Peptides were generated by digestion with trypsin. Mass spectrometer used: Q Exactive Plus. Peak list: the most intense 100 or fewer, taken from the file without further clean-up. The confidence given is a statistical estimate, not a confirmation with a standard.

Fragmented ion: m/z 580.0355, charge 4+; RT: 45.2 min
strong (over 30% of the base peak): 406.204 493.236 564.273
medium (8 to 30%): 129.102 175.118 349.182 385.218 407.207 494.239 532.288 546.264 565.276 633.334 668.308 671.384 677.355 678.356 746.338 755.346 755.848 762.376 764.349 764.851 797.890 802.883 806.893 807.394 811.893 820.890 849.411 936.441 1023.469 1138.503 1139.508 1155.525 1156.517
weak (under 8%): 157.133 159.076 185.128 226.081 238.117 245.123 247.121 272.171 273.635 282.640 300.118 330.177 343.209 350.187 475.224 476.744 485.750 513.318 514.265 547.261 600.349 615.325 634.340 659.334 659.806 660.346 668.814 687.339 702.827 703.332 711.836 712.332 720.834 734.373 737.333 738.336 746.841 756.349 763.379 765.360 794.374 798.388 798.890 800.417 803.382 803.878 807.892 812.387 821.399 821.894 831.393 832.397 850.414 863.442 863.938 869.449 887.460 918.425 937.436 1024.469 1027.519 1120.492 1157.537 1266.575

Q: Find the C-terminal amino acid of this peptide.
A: That is arginine (R).

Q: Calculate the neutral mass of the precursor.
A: Take the m/z, subtract 1.00728, multiply what remains by 4, and you get 2316.113 Da.

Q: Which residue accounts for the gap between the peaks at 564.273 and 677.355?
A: The step is 113.082; leucine or isoleucine (L/I) has residue mass 113.084 and matches it.

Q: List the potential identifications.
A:
1. RIDFTESSSDKSSSILASGSSR, 0.99

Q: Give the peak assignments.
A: internal-LA-28 (157.133); internal-AS (159.076); y1 (175.118); internal-LA (185.128); y5-18^2+ (238.117); y2-17 (245.123); y5^2+ (247.121); y6-18^2+ (273.635); y6^2+ (282.640); y7-18^2+ (330.177); y3 (349.182); y3 13C (350.187); b3 (385.218); y4 (406.204); y4 13C (407.207); y5-18 (475.224); y5 (493.236); y5 13C (494.239); b4 (532.288); y6-18 (546.264); y6 (564.273); y6 13C (565.276); b5-18 (615.325); b5 (633.334); b5 13C (634.340); b12-18^2+ (668.308); b12-18^2+ 13C (668.814); y7 (677.355); y7 13C (678.356); b13^2+ (720.834); b14-18^2+ (755.346); b14-18^2+ 13C (755.848); b14-18^2+ 13C2 (756.349); b6 (762.376); b6 13C (763.379); b14^2+ (764.349); b14^2+ 13C (764.851); b15-18^2+ (811.893); b15^2+ (820.890); b15^2+ 13C (821.399); b15^2+ 13C2 (821.894); b7-18 (831.393); b7-18 13C (832.397); b7 (849.411); b7 13C (850.414); b8-18 (918.425); b8 (936.441); b8 13C (937.436); b9 (1023.469); b9 13C (1024.469); b10-18 (1120.492); b10 (1138.503); b10 13C (1139.508)

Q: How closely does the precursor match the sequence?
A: That is an error of -2.8 ppm, since the calculated m/z is 580.0371.